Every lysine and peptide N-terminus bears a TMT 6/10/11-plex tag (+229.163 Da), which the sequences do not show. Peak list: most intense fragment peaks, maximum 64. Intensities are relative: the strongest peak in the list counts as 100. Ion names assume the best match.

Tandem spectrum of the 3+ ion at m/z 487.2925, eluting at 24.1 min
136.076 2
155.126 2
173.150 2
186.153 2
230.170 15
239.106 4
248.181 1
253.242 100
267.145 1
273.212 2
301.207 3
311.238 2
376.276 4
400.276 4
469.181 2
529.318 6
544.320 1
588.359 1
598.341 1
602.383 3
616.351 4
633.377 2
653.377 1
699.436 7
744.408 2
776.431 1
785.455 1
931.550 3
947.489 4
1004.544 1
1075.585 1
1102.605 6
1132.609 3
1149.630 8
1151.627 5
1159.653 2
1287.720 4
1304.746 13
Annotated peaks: 376.276 -> y1+ +K | 931.550 -> y6+ | 1159.653 -> y8+ +VE | 301.207 -> b1+ +A | 400.276 -> b2+ +V | 529.318 -> b3+ +E | 616.351 -> b4+ +S | 744.408 -> b5+ +Q | 602.383 -> y3-NH3+ | 699.436 -> y4-NH3+ | 598.341 -> b4-H2O+ | 273.212 -> a1+ | 588.359 -> a4+ | 230.170 -> tag ion
Match: AVESQPSRK
How sure: 0.99
Other candidates: none close
Molecular formula: C57[13C]8H112N16[15N]2O19; Calculated mass: 1458.8560 Da; Intensity explained: 25%; Cleavages seen: 6 of 8; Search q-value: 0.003; From protein: Protein PRRC2C (PRRC2C, Q9Y520); Order not shown by the fragments: P6-R8

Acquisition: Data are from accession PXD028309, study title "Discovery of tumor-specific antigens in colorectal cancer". In terms of species, the sample is from Homo sapiens. CHAPS lysis, W6/32 anti-HLA class I immunoprecipitation of MHC I peptides, TMT labeling (TMT6plex cell lines, TMT10plex tissues), C18 desalting; nanoLC C18 106-min gradient, Orbitrap Exploris 480 positive mode DDA top20. Recorded for this sample: material: colon tissue (tumor and matched normal adjacent tissue); clinical group: colorectal cancer patient; extract: MHC class I immunoprecipitation (W6/32); tmt channels: normal adjacent tissue (126) and tumor (127N). Enzyme: trypsin. Spectra were acquired on Orbitrap Exploris 480.